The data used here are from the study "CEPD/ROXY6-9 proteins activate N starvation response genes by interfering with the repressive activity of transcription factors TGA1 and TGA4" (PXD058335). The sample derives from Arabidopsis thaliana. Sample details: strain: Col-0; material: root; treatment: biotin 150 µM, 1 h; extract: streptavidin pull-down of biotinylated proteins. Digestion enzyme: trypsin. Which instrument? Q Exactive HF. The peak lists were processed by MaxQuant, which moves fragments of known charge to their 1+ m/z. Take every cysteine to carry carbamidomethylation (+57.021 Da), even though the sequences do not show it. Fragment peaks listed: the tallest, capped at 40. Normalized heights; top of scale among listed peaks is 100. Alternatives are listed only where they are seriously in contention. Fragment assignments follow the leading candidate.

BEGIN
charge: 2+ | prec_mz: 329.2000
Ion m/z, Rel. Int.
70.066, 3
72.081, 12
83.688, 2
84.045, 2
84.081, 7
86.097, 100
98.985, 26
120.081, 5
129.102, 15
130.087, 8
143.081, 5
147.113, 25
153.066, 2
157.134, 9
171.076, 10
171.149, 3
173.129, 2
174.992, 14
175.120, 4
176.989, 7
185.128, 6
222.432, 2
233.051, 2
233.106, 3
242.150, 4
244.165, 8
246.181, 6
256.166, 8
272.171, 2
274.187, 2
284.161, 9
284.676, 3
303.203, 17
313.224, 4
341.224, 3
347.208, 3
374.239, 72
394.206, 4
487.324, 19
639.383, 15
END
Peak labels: {"147.113": "y1 +K", "246.181": "y2 +V", "303.203": "y3 +G", "374.239": "y4 +A", "487.324": "y5 +I", "244.165": "y5++", "171.076": "b2 +[+27.9949]-AA", "284.161": "b3 +I", "129.102": "y1-H2O", "130.087": "y1-NH3", "153.066": "b2-H2O", "394.206": "b5-H2O", "143.081": "a2", "256.166": "a3", "157.134": "internal AI-CO", "185.128": "internal AI", "242.150": "internal IAG", "72.081": "imm V", "84.081": "imm K-NH3", "86.097": "imm L/I"}
Sequence: [+27.9949]-AAIAGVK
How sure: 80%
Neutral mass: 656.385 Da